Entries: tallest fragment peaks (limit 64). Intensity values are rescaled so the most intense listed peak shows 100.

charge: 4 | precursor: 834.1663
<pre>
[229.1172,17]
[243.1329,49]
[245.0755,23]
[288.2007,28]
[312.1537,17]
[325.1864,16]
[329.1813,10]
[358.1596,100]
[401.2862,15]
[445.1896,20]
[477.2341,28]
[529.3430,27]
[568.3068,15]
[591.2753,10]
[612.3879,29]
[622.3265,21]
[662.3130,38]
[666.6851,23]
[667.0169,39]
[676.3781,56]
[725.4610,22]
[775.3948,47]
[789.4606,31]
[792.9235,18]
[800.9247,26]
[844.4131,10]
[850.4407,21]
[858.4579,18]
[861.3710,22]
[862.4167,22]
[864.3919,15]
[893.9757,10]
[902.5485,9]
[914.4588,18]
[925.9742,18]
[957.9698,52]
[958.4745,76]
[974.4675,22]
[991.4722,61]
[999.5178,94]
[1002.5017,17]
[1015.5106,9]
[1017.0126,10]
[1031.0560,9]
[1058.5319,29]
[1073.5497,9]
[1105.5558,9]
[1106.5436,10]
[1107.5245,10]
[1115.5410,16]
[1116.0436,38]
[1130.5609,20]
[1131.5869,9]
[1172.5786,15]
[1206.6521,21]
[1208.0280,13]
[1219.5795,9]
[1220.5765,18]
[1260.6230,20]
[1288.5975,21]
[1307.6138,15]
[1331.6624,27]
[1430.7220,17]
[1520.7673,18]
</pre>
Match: KAFDEAISELDSLSEDSYKDSTLIM(+15.99)QLLR
Reliability: high
Formula: C144H233N35O53S
Bonds covered: 15 of 28
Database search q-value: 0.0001
Source protein: 14-3-3 domain-containing protein (TRIADDRAFT_63361, B3S468)
Measured neutral mass: 3332.636 Da
Order not shown by the fragments: K1-E5, S12-L13, E15-T22, L28-R29
Explained peaks:
| m/z | ion |
|---|---|
| 288.2007 | y2 |
| 401.2862 | y3 |
| 529.3430 | y4 |
| 676.3781 | y5 |
| 789.4606 | y6 |
| 902.5485 | y7 |
| 914.4588 | y15^2 |
| 957.9698 | y16^2 |
| 1115.5410 | y19^2 |
| 591.2753 | b5 |
| 662.3130 | b6 |
| 775.3948 | b7 |
| 862.4167 | b8 |
| 991.4722 | b9 |
| 1219.5795 | b11 |
| 725.4610 | y6-CH4SO |
| 925.9742 | y16-CH4SO^2 |
| 1106.5436 | y19-H2O^2 |
| 844.4131 | b8-H2O |
| 1288.5975 | b12-H2O |
| 1208.0280 | b22-NH3^2 |
| 358.1596 | internal ELD |
| 445.1896 | internal SELD |
| 958.4745 | y16^2 13C |
| 1116.0436 | y19^2 13C |

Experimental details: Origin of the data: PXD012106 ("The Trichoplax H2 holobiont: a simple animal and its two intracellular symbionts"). Species of origin: Trichoplax sp. H2. The proteins had been digested by trypsin. Instrument: Q Exactive, HCD.